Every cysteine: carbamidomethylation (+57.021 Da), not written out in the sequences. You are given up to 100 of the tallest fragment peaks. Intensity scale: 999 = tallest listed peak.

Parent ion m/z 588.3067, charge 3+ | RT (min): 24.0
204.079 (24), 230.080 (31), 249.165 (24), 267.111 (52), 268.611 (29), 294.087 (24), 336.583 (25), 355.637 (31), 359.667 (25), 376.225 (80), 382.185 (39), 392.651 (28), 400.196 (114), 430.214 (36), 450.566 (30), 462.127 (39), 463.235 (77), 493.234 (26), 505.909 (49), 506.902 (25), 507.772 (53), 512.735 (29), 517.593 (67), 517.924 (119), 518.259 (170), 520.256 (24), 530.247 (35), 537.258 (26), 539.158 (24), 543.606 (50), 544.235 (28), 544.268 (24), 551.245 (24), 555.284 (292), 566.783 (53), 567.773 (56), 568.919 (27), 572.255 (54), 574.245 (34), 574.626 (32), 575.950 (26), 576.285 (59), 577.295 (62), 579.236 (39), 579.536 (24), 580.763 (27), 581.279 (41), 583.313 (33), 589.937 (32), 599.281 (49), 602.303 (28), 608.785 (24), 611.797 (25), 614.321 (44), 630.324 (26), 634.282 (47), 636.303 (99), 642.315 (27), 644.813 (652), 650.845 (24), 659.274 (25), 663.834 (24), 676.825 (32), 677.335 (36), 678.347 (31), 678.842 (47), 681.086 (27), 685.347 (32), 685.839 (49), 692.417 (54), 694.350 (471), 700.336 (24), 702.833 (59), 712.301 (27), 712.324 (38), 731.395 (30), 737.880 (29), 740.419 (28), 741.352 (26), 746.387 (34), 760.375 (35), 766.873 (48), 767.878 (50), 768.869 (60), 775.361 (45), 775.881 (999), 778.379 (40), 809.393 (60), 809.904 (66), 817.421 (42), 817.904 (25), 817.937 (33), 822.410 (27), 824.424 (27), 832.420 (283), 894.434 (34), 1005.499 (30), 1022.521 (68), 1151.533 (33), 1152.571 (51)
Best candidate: VLYVHESIREEFNK (almost certain, 99%)
Modified residues: none
Formula: C80H123N21O24
Precursor error: -3.8 ppm
Fragment assignments: [(775.88, "y12(2+)"), (644.81, "y10(2+)"), (694.35, "y11(2+)"), (555.28, "y13(3+)"), (832.42, "y13(2+)"), (400.20, "int. YVH"), (636.30, "y10-NH3(2+)"), (376.23, "b3"), (463.24, "y11(3+)"), (1022.52, "y8"), (576.29, "y9(2+)"), (567.77, "y9-NH3(2+)"), (685.84, "y11-NH3(2+)"), (766.87, "y12-H2O(2+)"), (678.84, "b11(2+) 13C"), (685.35, "y11-H2O(2+)"), (678.35, "b11(2+)"), (1005.50, "y8-NH3"), (822.41, "y6"), (537.26, "y4")]

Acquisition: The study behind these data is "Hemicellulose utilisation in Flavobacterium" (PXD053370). The sample analysed here came from Flavobacterium sp. F52. The sample: strain: DSM2064 (UW101); material: whole cells; medium: minimal A medium with glucose. Cleaved with trypsin. Analysis was carried out on Orbitrap Fusion.